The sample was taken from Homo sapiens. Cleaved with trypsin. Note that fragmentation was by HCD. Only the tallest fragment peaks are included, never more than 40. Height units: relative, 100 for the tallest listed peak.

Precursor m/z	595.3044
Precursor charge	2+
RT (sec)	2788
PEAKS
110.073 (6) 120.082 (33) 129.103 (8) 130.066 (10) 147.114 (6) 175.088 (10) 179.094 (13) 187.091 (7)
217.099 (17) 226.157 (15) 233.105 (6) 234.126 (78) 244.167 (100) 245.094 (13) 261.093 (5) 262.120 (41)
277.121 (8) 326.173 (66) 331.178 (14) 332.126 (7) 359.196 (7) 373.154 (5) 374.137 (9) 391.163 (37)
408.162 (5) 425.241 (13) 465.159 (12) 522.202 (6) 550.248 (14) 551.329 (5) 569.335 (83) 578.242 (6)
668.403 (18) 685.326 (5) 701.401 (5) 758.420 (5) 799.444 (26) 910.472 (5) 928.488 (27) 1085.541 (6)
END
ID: NFQ[Deamidated]MVPLDPK [high]
Modified residues: deamidation on Q3; Precursor mass error: +7.9 ppm; Bond coverage: 7 of 9
Fragment annotation:
- 147.114: y1+
- 244.167: y2+
- 359.196: y3+
- 569.335: y5+
- 668.403: y6+
- 799.444: y7+
- 928.488: y8+
- 262.120: b2+
- 391.163: b3+
- 522.202: b4+
- 129.103: y1-H2O+
- 226.157: y2-H2O+
- 910.472: y8-H2O+
- 245.094: b2-NH3+
- 373.154: b3-H2O+
- 374.137: b3-NH3+
- 234.126: a2+
- 261.093: internal Q[Deamidated]M
- 277.121: internal FQ[Deamidated]
- 326.173: internal PLD
- 408.162: internal FQ[Deamidated]M
- 425.241: internal VPLD
- 120.082: Imm-F